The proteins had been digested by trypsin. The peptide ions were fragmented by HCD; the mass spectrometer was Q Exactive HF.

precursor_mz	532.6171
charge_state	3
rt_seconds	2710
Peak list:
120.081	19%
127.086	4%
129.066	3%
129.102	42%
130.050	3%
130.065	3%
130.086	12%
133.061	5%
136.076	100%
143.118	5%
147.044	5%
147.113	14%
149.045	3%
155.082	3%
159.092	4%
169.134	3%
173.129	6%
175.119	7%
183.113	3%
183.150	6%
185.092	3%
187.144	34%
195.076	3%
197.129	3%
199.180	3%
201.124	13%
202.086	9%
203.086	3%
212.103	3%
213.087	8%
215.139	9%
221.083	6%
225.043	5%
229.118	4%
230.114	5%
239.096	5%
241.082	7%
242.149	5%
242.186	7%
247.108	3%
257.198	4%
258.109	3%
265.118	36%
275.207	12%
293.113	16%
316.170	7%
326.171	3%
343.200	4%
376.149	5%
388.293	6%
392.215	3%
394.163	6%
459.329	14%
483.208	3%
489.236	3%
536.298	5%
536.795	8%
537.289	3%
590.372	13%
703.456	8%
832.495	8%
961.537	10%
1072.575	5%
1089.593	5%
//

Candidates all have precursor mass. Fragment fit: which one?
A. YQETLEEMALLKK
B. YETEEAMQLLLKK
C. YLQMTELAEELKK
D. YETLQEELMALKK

Select D (YETLQEELMALKK).

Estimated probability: 0.99
Labelled peaks: 129.102 is y1-H2O+ | 130.086 is y1-NH3+ | 136.076 is Y immonium | 147.113 is y1+ | 187.144 is int TL-CO | 197.129 is int TL-H2O | 203.086 is int MA | 215.139 is int TL | 230.114 is int QE-CO | 242.149 is int LQ | 242.186 is int LK | 257.198 is y2-H2O+ | 258.109 is int QE | 265.118 is a2+ | 275.207 is y2+ | 293.113 is b2+ | 316.170 is int LMA | 343.200 is int TLQ | 376.149 is b3-H2O+ | 388.293 is y3+ | 394.163 is b3+ | 459.329 is y4+ | 489.236 is b4-H2O+ | 536.298 is y9-H2O++ | 536.795 is y9-NH3++ | 590.372 is y5+ | 703.456 is y6+ | 832.495 is y7+ | 961.537 is y8+ | 1072.575 is y9-NH3+ | 1089.593 is y9+